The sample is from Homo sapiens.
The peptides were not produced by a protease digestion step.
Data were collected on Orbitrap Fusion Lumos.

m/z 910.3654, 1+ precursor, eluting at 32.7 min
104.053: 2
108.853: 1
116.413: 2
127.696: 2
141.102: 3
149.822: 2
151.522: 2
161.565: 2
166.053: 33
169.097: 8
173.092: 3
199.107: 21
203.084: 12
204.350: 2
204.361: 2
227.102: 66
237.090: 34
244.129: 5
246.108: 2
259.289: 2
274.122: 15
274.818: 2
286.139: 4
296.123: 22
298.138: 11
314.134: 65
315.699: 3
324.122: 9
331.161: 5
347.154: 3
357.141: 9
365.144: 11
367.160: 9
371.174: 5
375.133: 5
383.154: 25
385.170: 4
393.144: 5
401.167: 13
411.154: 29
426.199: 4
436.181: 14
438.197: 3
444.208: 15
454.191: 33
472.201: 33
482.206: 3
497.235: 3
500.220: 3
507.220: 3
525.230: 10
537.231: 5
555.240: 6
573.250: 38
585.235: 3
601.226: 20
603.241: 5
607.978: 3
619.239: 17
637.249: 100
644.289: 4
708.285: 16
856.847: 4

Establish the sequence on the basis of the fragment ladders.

Precursor at m/z 910.3654 and 1+, hence neutral mass 909.358 Da.

Reading from the C-terminal end, the y series starts at water plus a proton (19.018):
y1 166.053: +147.035 = M(+15.99)
y2 237.090: +71.037 = A
y3 324.122: +87.032 = S
y4 411.154: +87.032 = S
y6 637.249: +226.095 = perhaps E + P (order unknown)
y7 708.285: +71.036 = A
Final y -> MH+: 202.08 = perhaps A + M, or C + V, or T + T (order unknown)

b series from the N-terminal end, starting value H+ (1.007):
b2 203.084: +202.077 = perhaps A + M, or C + V, or D + S, or T + T (order unknown)
b3 274.122: +71.038 = A
b4 371.174: +97.052 = P
b5 500.220: +129.046 = E

The steps fix {202.077}APESSAM[Oxidation], where a mass stands for residues that they leave open.

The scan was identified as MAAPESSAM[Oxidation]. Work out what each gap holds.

The gap of 202.077 is MA, calculated 202.078.
The whole peptide comes to 909.357 Da, against 909.358 measured.

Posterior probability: 0.99
Identified fragments: 637.249: y6, 314.134: internal-PES, 573.250: y6-CH4SO, 237.090: y2, 166.053: y1, 472.201: internal-PESSA, 411.154: y4, 296.123: internal-PES-H2O, 619.239: y6-H2O, 708.285: y7, 274.122: b3, 401.167: internal-PESS, 203.084: b2, 298.138: internal-APE, 324.122: y3, 393.144: y4-H2O, 371.174: b4, 385.170: internal-APES, 644.289: y7-CH4SO, 482.206: b5-H2O, 500.220: b5, 347.154: y4-CH4SO, 173.092: y2-CH4SO, 246.108: internal-SSA, 104.053: immonium M